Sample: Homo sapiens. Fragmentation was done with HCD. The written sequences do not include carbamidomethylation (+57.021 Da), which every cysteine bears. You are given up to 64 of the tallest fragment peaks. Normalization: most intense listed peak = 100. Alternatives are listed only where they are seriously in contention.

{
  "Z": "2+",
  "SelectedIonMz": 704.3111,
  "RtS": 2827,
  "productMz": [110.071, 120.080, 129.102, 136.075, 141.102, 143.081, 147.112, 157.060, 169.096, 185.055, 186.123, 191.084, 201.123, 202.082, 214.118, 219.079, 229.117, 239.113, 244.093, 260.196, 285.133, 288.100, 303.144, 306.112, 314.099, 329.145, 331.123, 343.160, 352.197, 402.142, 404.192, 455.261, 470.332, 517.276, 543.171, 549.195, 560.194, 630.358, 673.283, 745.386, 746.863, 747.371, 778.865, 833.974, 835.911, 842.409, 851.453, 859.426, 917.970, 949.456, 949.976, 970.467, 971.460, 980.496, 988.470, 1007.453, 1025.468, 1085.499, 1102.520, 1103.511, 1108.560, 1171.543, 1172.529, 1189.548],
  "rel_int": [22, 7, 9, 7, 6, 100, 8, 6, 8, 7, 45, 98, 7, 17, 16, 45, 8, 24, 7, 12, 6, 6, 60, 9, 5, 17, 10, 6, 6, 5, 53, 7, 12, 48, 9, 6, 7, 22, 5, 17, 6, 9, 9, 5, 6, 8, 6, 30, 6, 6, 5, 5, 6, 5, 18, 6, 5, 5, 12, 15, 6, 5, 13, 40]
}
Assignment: SMSNENDIITHF (99%)
Modifications: none
Calculated mass: 1406.6136 Da
Mass error: -4.2 ppm
Explained intensity: 61%
Bond coverage: 9 of 11
Protein match: Mediator of RNA polymerase II transcription subunit 23 (MED23, Q9ULK4)
Observed mass: 1406.608 Da
Residues whose order the peaks leave open: S1-M2, H11-F12
Fragment ions: imm H at 110.07, imm F at 120.08, a2 at 191.08, internal-DI-CO at 201.12, internal-SN at 202.08, b2 at 219.08, internal-DI at 229.12, internal-TH at 239.11, internal-NE at 244.09, y2-H2O at 285.13, b3-H2O at 288.10, y2 at 303.14, b3 at 306.11, internal-SNE at 331.12, internal-NDI at 343.16, internal-ITH at 352.20, b4-H2O at 402.14, y3 at 404.19, y4 at 517.28, b5 at 549.20, y5 at 630.36, y6 at 745.39, y7-NH3 at 842.41, y7 at 859.43, y8-H2O at 970.47, y8 at 988.47, y9 at 1102.52, y10-H2O at 1171.54, y10-NH3 at 1172.53, y10 at 1189.55